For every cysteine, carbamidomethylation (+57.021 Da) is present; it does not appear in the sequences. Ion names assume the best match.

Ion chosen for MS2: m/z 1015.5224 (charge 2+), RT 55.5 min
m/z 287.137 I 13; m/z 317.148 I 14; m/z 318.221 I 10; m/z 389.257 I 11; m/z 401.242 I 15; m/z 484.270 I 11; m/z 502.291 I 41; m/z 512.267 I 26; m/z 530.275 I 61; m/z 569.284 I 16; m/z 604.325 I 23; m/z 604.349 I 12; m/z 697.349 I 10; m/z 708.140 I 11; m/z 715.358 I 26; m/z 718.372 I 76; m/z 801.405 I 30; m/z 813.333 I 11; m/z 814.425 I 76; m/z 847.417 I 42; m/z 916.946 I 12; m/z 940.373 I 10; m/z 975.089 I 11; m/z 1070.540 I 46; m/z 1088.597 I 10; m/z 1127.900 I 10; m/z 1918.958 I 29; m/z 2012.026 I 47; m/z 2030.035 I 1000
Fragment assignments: [(502.29, "y5"), (718.37, "y7"), (847.42, "y8"), (801.41, "y15²⁺"), (530.28, "b5"), (715.36, "b7"), (814.43, "b8"), (1070.54, "b10"), (512.27, "b5-H2O"), (569.28, "b6-H2O"), (697.35, "b7-H2O"), (2030.04, "prec")]
Leading candidate: ISDLTGQVQQLESENAGLK - 90%
Elemental formula: C85H144N24O33
Calculated mass: 2029.0328 Da
Share of listed intensity explained: 85%
Bonds covered: 8 of 18
Neutral mass: 2029.030 Da
Order not fixed by the main ion series: I1-L4, G6-Q7, S13-E14, N15-K19

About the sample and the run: For digestion, trypsin was used.